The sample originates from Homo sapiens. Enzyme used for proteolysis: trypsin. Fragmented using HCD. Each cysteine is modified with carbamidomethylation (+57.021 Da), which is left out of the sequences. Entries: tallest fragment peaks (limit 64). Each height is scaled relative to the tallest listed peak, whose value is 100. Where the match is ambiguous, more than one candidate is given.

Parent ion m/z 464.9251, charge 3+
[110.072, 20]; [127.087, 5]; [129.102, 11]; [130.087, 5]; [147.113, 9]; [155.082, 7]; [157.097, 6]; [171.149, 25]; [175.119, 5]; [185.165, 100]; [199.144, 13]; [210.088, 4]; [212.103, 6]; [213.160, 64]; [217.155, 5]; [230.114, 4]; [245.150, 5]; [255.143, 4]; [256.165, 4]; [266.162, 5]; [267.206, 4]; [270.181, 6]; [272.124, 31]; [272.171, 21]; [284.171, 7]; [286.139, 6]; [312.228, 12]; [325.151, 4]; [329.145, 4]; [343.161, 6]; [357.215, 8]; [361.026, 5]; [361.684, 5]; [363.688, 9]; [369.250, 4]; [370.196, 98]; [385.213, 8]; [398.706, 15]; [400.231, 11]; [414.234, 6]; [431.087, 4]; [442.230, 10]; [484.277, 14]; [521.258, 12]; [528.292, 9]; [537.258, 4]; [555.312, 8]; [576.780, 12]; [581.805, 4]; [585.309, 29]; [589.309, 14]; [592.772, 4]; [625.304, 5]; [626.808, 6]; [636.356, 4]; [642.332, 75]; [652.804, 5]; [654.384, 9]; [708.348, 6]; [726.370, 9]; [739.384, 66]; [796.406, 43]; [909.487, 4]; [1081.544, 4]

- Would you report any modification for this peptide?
  Modifications to report: none.

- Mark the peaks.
  175.119 (y1 +R); 272.171 (y2 +P); 400.231 (y3 +Q); 528.292 (y4 +Q); 585.309 (y5 +G); 642.332 (y6 +G); 739.384 (y7 +P); 370.196 (y7^2); 796.406 (y8 +G); 398.706 (y8^2); 909.487 (y9 +L); 1081.544 (y11 +GD); 213.160 (b2 +LV); 312.228 (b3 +V); 369.250 (b4 +G); 484.277 (b5 +D); 654.384 (b7 +LG); 255.143 (y2-NH3); 625.304 (y6-NH3); 361.684 (y7-NH3^2); 581.805 (y12-H2O^2); 185.165 (a2); 127.087 (internal GP-CO); 129.102 (internal VG-CO); 155.082 (internal GP); 157.097 (internal VG); 171.149 (internal VV-CO); 199.144 (internal VV); 212.103 (internal GPG); 256.165 (internal VVG); 272.124 (internal VGD); 286.139 (internal GDL); 343.161 (internal GDLG)

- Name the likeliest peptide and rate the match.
  LVVGDLGPGGQQPR
ID confidence: 0.99

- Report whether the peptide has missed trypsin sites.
  None present.

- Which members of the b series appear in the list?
  b2, b3, b4, b5 and b7.

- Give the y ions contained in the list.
  y1, y2, y3, y4, y5, y6, y7, y8, y9 and y11.